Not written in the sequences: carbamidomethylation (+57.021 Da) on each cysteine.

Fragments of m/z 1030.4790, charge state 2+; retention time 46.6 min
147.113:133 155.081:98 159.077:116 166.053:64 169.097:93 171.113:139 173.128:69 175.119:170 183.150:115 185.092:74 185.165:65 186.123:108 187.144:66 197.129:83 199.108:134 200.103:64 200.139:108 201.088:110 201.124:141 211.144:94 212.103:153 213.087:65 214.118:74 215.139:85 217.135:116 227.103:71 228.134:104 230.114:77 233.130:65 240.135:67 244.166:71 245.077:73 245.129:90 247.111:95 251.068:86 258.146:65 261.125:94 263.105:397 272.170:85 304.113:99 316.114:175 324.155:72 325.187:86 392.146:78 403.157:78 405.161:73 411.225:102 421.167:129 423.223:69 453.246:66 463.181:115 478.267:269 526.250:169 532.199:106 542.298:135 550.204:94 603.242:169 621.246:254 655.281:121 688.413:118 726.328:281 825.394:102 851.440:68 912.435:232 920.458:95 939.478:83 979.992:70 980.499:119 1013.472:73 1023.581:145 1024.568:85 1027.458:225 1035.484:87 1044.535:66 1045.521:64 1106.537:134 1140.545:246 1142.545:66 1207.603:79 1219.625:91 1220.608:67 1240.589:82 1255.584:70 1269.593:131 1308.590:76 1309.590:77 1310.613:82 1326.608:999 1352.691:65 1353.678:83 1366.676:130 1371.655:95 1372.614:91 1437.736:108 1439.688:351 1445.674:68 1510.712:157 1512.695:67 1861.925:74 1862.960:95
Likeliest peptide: SAFDEAIGELDSVAEDTYK [probable]
Formula: C89H134N20O36; Calculated monoisotopic mass: 2058.9270 Da; Intensity explained: 41%; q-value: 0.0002; Observed mass: 2058.943 Da; Residues whose order the peaks leave open: S1-A2, F3-D4, T17-Y18
Peak labels: y1 (147.11); b2 (159.08); int SVA-H2O (240.14); int SVA (258.15); int DEA (316.11); int FDE (392.15); b4-H2O (403.16); y3 (411.23); b4 (421.17); int AFDE (463.18); y4 (526.25); b5-H2O (532.20); b5 (550.20); b6-H2O (603.24); b6 (621.25); y5 (655.28); y6 (726.33); y7 (825.39); y8 (912.44); y9 (1027.46); y10 (1140.55); y11 (1269.59); y12-H2O (1308.59); y12-NH3 (1309.59); y12 (1326.61); y13 (1439.69); y14 (1510.71)

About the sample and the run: organism=Pocillopora acuta. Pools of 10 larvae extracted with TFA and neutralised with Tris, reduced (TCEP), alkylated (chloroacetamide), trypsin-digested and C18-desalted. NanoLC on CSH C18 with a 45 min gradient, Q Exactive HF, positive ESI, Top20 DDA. Recorded for this sample: material: whole larvae (pool of 10); time: planula larva. Protease: trypsin. These are HCD spectra acquired on Q Exactive HF.